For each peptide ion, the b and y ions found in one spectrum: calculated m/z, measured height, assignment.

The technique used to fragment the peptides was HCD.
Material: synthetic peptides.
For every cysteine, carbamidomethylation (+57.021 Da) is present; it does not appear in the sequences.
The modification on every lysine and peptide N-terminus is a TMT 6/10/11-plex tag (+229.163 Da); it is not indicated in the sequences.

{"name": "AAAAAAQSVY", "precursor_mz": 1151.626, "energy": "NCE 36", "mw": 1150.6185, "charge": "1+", "mz": [182.081,301.207,372.244,443.282,514.319,585.356,656.393,784.451,871.484], "intensity": [1.0,30.0,49.0,80.0,100.0,85.0,39.0,21.0,10.0], "ion": ["y1","b1","b2","b3","b4","b5","b6","b7","b8"]}

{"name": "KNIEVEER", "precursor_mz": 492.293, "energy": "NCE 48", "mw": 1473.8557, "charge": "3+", "mz": [175.119,294.218,304.162,351.239,407.781,433.204,472.302,521.837,532.273,586.358,661.315,701.471,774.399,888.442], "intensity": [100.0,10.0,57.0,31.0,23.0,4.0,62.0,8.0,14.0,6.0,10.0,4.0,4.0,7.0], "ion": ["y1","b1++","y2","b2++","b3++","y3","b4++","b5++","y4","b6++","y5","b2","y6","y7"]}

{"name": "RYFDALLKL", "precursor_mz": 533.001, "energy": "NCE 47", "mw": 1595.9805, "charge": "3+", "mz": [132.102,193.639,275.171,348.705,386.271,406.219,441.737,489.360,498.279,549.335,554.821,602.444,696.403,715.528,786.565,811.430,882.467,995.551,1108.635], "intensity": [2.0,14.0,4.0,5.0,21.0,100.0,16.0,39.0,8.0,2.0,1.0,20.0,3.0,4.0,4.0,29.0,11.0,5.0,1.0], "ion": ["y1","b1++","b2++","b3++","b1","b4++","b5++","y2","b6++","b2","b7++","y3","b3","y4","y5","b4","b5","b6","b7"]}